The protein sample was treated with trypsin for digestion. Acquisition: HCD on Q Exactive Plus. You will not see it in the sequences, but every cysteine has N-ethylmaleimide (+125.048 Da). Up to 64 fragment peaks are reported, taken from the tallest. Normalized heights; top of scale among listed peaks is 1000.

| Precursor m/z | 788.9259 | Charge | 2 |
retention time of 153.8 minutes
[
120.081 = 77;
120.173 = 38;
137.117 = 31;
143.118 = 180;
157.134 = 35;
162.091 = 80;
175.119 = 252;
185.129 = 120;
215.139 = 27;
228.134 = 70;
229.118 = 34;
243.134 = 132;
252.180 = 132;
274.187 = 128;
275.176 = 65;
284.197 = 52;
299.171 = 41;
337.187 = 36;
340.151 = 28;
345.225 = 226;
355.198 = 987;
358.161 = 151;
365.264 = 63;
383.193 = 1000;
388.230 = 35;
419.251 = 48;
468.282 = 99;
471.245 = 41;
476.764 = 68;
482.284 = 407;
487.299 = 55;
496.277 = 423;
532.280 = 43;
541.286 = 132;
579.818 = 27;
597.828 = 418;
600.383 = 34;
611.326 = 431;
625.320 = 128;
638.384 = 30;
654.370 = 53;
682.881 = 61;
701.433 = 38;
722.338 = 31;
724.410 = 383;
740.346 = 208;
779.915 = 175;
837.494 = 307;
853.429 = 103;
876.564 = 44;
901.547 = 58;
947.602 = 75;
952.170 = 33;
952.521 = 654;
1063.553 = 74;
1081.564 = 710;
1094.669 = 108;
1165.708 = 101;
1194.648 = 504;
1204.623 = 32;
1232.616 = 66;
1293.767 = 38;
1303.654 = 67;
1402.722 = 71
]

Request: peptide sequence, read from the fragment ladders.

In neutral form, the 2+ precursor at m/z 788.9259 has a mass of 1575.837 Da.

y ladder as read from the C-terminus, with water plus a proton (19.018) as the base:
y1 175.119: +156.101 = R
y2 274.187: +99.068 = V
y3 345.225: +71.038 = A
y4 482.284: +137.059 = H
y5 611.326: +129.042 = E
y6 724.410: +113.084 = L/I
y7 837.494: +113.084 = L/I
y8 952.521: +115.027 = D
y9 1081.564: +129.043 = E
y10 1194.648: +113.084 = L/I
From the final y ion to the full peptide (MH+): 382.20 = residues left unassigned

Beginning at a proton (1.007), read the b ions from the N-terminus:
b? 383.193: +382.186 = residues left unassigned
b? 496.277: +113.084 = L/I
b? 625.320: +129.043 = E
b? 740.346: +115.026 = D
b? 853.429: +113.083 = L/I
b? 1232.616: +379.187 = residues left unassigned
b? 1303.654: +71.038 = A
b? 1402.722: +99.068 = V
Last b -> MH+ - H2O (whole peptide): 156.11 = R

Sequence with mass gaps: (382.186 Da)LEDLLEHAVR. Mass does not tell L from I, so L stands for either.

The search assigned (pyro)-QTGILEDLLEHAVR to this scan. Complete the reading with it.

The gap of 382.186 is (pyro)-QTGI, calculated 382.185.
Peptide mass: 1575.826 Da (calculated).

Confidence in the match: near certain, 99%
Explained peaks: 175.119 [y1] | 215.139 [internal LE-CO] | 229.118 [internal DL] | 243.134 [internal LE] | 274.187 [y2] | 284.197 [internal GIL] | 340.151 [internal LED-H2O] | 345.225 [y3] | 355.198 [a4] | 358.161 [internal LED] | 383.193 [b4] | 419.251 [y7(2+)] | 468.282 [a5] | 471.245 [internal ILED] | 476.764 [y8(2+)] | 482.284 [y4] | 496.277 [b5] | 532.280 [y9-H2O(2+)] | 541.286 [y9(2+)] | 597.828 [y10(2+)] | 611.326 [y5] | 625.320 [b6] | 654.370 [y11(2+)] | 682.881 [y12(2+)] | 722.338 [b7-H2O] | 724.410 [y6] | 740.346 [b7] | 779.915 [parent-H2O(2+)] | 837.494 [y7] | 853.429 [b8] | 952.521 [y8] | 1063.553 [y9-H2O] | 1081.564 [y9] | 1194.648 [y10] | 1204.623 [a11] | 1232.616 [b11] | 1303.654 [b12] | 1402.722 [b13]
Likely interfering peptide: KPLVIIAEDIDGEALSTLVVNR (3+, m/z 789.12): 388.230 [y3] | 487.299 [y4] | 600.383 [y5] | 701.433 [y6] | 901.547 [y8]